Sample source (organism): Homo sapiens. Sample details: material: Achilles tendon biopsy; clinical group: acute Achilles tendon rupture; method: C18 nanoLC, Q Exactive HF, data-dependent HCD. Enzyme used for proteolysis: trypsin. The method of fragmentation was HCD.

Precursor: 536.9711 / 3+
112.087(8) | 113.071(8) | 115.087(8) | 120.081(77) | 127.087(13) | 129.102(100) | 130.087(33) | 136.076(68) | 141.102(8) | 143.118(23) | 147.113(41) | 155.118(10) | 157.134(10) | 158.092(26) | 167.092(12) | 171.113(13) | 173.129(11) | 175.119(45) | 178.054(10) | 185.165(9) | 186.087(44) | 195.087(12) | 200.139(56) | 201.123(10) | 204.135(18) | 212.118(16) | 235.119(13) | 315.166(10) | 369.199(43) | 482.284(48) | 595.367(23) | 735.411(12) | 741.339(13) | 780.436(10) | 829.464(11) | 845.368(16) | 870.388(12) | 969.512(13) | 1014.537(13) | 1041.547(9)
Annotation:
y1	175.119
y3	369.199
y4	482.284
y5	595.367
y7	829.464
y9	1041.547
b2	186.087
b7	780.436
b9	1014.537
a2	158.092
R-NH3 immonium	112.087
Y immonium	136.076
Shortlist: {"[Carbamidomethyl]-AGLLRPDYALLGHR": 0.70}
Neutral mass: 1607.891 Da